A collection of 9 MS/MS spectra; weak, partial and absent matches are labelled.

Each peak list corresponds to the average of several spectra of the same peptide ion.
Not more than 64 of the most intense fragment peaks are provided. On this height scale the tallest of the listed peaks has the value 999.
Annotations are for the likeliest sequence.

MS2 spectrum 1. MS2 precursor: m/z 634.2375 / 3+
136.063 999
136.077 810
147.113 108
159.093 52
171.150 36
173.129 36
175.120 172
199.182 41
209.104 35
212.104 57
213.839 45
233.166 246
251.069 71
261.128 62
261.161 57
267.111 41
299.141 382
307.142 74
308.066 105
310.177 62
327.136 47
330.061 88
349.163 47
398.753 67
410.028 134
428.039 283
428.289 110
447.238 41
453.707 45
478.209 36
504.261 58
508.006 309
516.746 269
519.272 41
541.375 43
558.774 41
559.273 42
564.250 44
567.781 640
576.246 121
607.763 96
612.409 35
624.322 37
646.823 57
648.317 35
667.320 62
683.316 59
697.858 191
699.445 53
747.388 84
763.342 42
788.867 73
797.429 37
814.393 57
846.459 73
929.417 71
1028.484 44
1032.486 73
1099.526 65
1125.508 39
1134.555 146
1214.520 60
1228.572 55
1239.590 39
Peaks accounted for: 147.113: y1 | 310.177: y2 | 447.238: y3 | 504.261: y4 | 667.320: y5 | 814.393: y6 | 929.417: y7 | 1028.484: y8 | 1099.526: y9 | 1228.572: y10 | 136.077: Y immonium
Match: Y[Phospho]PN[Deamidated]H[Phospho]EAVDFYGHYK
Conf.: confident, 99%
Modified residues: phosphorylation on Y1, deamidation on N3 and phosphorylation on H4 | Order taken from the database: Y1-H4

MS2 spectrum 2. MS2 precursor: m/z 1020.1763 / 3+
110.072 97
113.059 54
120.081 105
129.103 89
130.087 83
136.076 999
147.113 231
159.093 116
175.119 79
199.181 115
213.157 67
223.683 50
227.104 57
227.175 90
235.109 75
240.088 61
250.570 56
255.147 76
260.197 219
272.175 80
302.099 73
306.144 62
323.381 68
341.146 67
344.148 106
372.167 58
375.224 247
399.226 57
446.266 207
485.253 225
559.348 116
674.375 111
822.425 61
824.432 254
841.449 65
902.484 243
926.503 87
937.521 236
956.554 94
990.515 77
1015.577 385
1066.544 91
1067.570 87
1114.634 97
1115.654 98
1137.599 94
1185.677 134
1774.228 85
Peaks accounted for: 147.113: y1 | 260.197: y2 | 375.224: y3 | 446.266: y4 | 559.348: y5 | 674.375: y6 | 902.484: y8 | 1015.577: y9 | 1114.634: y10 | 1185.677: y11 | 129.103: y1-18 | 130.087: y1-17 | 272.175: a2 | 199.181: internal LL-28 | 213.157: internal VI | 227.104: internal PE | 227.175: internal LL | 235.109: internal YA | 302.099: internal DAD | 306.144: internal YAA | 344.148: internal DID | 399.226: internal AVID | 136.076: Y immonium | 159.093: W immonium | 1115.654: y10 M+1
Match: WLAN[Deamidated]PELLEADADAEYAAVIDIDLADIK
Conf.: probable, 90%
Modified residues: deamidation on N4 | Order taken from the database: W1-A17, D21-I22

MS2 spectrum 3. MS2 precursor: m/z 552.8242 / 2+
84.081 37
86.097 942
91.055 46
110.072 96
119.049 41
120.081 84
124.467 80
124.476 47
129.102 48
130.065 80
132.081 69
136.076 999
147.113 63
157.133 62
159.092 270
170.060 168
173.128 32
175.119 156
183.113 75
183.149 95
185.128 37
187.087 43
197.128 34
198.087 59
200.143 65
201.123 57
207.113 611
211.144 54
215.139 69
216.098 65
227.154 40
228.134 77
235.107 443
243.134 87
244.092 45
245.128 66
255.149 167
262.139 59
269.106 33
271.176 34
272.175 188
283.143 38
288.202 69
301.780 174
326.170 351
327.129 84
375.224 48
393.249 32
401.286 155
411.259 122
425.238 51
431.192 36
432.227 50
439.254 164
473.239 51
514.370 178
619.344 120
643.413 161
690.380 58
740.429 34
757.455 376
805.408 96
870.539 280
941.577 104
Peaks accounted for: 175.119: y1 | 288.202: y2 | 401.286: y3 | 514.370: y4 | 643.413: y5 | 757.455: y6 | 870.539: y7 | 941.577: y8 | 235.107: b2 | 271.176: y2-17 | 740.429: y6-17 | 207.113: a2 | 157.133: internal AL-28 | 185.128: internal AL | 200.143: internal LN-28 | 215.139: internal EI-28 | 216.098: internal NE-28 | 228.134: internal LN | 243.134: internal EI | 244.092: internal NE | 86.097: L/I immonium | 136.076: Y immonium
Match: YALNEILLR
Conf.: confident, 99%
Modified residues: none | Order taken from the database: none

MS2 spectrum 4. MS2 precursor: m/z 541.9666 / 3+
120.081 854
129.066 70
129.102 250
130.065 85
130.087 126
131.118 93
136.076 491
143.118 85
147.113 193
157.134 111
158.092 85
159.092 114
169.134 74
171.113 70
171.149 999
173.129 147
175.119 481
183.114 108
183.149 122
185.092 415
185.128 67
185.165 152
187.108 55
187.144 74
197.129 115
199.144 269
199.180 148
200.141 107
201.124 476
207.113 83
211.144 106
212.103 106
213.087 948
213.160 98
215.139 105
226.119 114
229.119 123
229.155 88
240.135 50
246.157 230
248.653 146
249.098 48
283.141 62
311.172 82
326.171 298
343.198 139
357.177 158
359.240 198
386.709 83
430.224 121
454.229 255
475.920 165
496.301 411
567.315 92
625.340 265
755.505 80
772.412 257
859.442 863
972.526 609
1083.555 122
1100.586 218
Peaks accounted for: 175.119: y1 | 246.157: y2 | 359.240: y3 | 496.301: y4 | 248.653: y4^2 | 625.340: y5 | 772.412: y6 | 386.709: y6^2 | 859.442: y7 | 430.224: y7^2 | 972.526: y8 | 1100.586: y9 | 475.920: y12^3 | 199.144: b2 | 158.092: y1-17 | 1083.555: y9-17 | 171.149: a2 | 157.134: internal IA-28 | 169.134: internal VP-28 | 173.129: internal LS-28 | 183.114: internal LS-18 | 185.092: internal PD-28 | 185.128: internal IA | 197.129: internal VP | 201.124: internal LS | 213.087: internal PD | 229.119: internal DL | 326.171: internal PDL | 357.177: internal DLQ | 454.229: internal PDLQ | 567.315: internal PDLQL | 120.081: F immonium
Match: VVPDLQLSFEHIAR
Conf.: confident, 99%
Modified residues: none | Order taken from the database: P3-L5

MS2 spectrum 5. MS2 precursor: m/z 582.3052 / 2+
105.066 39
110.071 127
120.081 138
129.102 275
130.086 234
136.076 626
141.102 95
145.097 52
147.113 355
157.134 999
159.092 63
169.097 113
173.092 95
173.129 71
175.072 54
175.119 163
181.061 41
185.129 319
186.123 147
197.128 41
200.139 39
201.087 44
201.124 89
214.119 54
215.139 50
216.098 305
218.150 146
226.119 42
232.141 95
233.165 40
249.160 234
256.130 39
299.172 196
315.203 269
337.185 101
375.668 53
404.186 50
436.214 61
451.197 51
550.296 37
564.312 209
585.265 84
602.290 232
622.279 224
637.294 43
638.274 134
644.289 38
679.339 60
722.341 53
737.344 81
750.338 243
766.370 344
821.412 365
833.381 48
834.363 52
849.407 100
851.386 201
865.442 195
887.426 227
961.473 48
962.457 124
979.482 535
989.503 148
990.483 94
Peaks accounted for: 147.113: y1 | 218.150: y2 | 315.203: y3 | 679.339: y6 | 766.370: y7 | 865.442: y8 | 979.482: y9 | 185.129: b2 | 299.172: b3 | 622.279: b6 | 750.338: b7 | 849.407: b8 | 129.102: y1-18 | 130.086: y1-17 | 200.139: y2-18 | 201.124: y2-17 | 961.473: y9-18 | 962.457: y9-17 | 157.134: a2 | 722.341: a7 | 821.412: a8 | 141.102: internal PA-28 | 169.097: internal PA | 186.123: internal NV-28 | 197.128: internal VP | 214.119: internal NV
Match: AINVSDQVPAK and a sodium ion in place of a proton (+21.982 Da), position not fixed by the fragments
Conf.: confident, 99%

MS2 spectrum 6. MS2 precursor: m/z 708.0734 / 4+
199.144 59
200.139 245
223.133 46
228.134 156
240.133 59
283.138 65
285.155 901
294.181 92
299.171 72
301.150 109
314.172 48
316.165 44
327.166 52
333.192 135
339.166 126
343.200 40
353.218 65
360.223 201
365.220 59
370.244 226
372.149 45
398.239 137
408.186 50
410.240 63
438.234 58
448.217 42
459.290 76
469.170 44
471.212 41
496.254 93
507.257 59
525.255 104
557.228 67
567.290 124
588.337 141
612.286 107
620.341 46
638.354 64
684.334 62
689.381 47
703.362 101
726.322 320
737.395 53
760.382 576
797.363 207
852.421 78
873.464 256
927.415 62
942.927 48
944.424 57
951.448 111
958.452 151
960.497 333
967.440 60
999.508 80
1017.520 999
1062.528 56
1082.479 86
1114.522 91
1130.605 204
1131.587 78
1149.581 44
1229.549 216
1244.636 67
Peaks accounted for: 294.181: y2 | 365.220: y3 | 525.255: y4 | 612.286: y5 | 726.322: y6 | 797.363: y7 | 944.424: y8 | 199.144: b2 | 314.172: b3 | 684.334: b6 | 927.415: b9 | 942.927: y17-18^2
Match: VVDQQNAGDPAYRPMAGN[Deamidated]FANSC[Carbamidomethyl]AFK
Conf.: possible, 60%
Could also be: VVDQQN[Deamidated]AGDPAYRPMAGNFANSC[Carbamidomethyl]AFK (unlikely, 25%)

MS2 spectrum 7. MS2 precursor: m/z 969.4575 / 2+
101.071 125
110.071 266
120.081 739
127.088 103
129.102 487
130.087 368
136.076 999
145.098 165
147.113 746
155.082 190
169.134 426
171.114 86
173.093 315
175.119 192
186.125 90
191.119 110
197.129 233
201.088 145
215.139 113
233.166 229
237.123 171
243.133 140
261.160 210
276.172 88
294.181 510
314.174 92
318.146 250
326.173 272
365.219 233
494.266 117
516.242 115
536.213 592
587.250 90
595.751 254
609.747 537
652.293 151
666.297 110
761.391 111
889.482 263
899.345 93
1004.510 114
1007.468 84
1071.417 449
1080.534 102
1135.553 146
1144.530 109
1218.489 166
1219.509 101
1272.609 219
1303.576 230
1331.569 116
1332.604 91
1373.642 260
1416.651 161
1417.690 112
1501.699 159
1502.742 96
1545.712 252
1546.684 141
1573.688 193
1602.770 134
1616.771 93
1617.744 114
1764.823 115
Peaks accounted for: 147.113: y1 | 294.181: y2 | 365.219: y3 | 494.266: y4 | 1004.510: y8 | 1135.553: y9 | 1272.609: y10 | 1373.642: y11 | 1501.699: y12 | 1602.770: y13 | 173.093: b2 | 1071.417: b9 | 536.213: b9^2 | 1218.489: b10 | 609.747: b10^2 | 1331.569: b11 | 1573.688: b13 | 129.102: y1-18 | 130.087: y1-17 | 276.172: y2-18 | 155.082: b2-18 | 318.146: b3-18 | 145.098: a2 | 1303.576: a11 | 1545.712: a13 | 201.088: internal EA | 215.139: internal IE-28 | 233.166: internal FI-28 | 243.133: internal IE | 261.160: internal FI | 314.174: internal IEA | 101.071: Q immonium | 110.071: H immonium | 120.081: F immonium | 136.076: Y immonium | 1219.509: b10 M+1
Match: ATYTQTHMDFIIEAFK with a sodium ion in place of a proton (+21.982 Da); the site is not settled
Conf.: confident, 99%

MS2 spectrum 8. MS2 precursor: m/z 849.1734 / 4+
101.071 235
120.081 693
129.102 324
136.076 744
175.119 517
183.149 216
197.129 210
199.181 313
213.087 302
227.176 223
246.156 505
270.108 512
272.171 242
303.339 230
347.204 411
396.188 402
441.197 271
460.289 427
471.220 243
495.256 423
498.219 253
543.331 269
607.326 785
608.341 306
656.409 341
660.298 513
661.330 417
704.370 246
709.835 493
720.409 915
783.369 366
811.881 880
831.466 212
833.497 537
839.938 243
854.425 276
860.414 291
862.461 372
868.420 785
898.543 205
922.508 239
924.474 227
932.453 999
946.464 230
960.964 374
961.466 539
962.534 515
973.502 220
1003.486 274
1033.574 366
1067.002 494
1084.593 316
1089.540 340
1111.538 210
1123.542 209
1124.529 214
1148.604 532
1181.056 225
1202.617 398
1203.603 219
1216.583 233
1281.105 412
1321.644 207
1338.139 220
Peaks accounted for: 175.119: y1 | 246.156: y2 | 347.204: y3 | 460.289: y4 | 607.326: y5 | 720.409: y6 | 833.497: y7 | 962.534: y8 | 1033.574: y9 | 1148.604: y10 | 860.414: b6 | 973.502: b7 | 660.298: b10^2 | 709.835: b11^2 | 783.369: b12^2 | 811.881: b13^2 | 868.420: b14^2 | 932.453: b15^2 | 960.964: b16^2 | 1067.002: b18^2 | 1123.542: b19^2 | 1181.056: b20^2 | 1216.583: b21^2 | 1281.105: b22^2 | 543.331: y5-64 | 656.409: y6-64 | 898.543: y8-64 | 1084.593: y10-64 | 199.181: internal LI-28 | 213.087: internal PD | 227.176: internal LI | 270.108: internal GPD | 441.197: internal PDID | 101.071: Q immonium | 120.081: F immonium | 136.076: Y immonium | 961.466: b16^2 M+1
Match: YRQFHQLGC[Carbamidomethyl]EVFGLQGPDIDAELIM[Oxidation]LTAR
Conf.: confident, 99%
Modified residues: carbamidomethylation on C9 and oxidation on M25 | Order taken from the database: Y1-Q6, G8-E10, P17-D18

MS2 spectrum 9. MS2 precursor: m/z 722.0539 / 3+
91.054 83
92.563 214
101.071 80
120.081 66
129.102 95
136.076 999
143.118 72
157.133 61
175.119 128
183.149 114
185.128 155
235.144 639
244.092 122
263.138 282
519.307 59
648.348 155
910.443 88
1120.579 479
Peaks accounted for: 175.119: y1 | 519.307: y4 | 648.348: y5 | 910.443: y7 | 1120.579: y9 | 263.138: b2 | 235.144: a2 | 157.133: internal LA-28 | 185.128: internal LA | 244.092: internal DQ | 101.071: Q immonium | 120.081: F immonium | 136.076: Y immonium
Match: YVLAVAADQLPLFDELCKR
Conf.: probable, 90%
Modified residues: none | Order taken from the database: Y1-V2, L3-L10, P11-L12, F13-D14, L16-K18

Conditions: Species sampled: Escherichia coli. Fragmentation mode: HCD.